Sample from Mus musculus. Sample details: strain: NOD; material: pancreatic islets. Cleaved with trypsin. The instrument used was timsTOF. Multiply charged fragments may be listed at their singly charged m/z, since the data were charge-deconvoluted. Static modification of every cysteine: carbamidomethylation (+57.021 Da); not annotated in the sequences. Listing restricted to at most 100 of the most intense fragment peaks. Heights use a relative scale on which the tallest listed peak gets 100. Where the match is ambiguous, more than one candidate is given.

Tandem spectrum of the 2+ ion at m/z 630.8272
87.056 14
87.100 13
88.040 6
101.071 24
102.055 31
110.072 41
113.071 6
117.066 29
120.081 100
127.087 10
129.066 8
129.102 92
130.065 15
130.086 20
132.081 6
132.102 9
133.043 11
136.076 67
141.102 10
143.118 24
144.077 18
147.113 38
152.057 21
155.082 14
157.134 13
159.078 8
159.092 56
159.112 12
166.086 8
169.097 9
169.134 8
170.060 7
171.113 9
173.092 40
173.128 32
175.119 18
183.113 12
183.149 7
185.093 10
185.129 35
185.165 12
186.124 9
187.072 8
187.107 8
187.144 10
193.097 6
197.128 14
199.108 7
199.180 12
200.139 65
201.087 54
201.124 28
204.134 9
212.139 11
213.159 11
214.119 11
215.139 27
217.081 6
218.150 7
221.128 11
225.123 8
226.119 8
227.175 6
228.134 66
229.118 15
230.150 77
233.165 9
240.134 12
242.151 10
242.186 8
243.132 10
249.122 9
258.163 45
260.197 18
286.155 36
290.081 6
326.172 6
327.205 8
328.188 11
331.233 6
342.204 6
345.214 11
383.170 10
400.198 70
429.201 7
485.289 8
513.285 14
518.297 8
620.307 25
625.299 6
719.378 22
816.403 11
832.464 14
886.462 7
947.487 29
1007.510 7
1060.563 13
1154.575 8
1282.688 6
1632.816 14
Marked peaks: y1 147.11, y2 218.15, y3 331.23, y5 620.31, y6 719.38, y7 832.46, y8 947.49, y9 1060.56, b2 201.09, b4 429.20, y1-H2O 129.10, y1-NH3 130.09, y2-H2O 200.14, y2-NH3 201.12, a2 173.09, Imm-D 88.04, Imm-E 102.06, Imm-C(cam) 133.04
Peptide: AEIDLVCELAK (confident)
Mass error: -2.6 ppm
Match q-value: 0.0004
Species: Mus musculus
Stretches of unproven order: A1-E2, C7-E8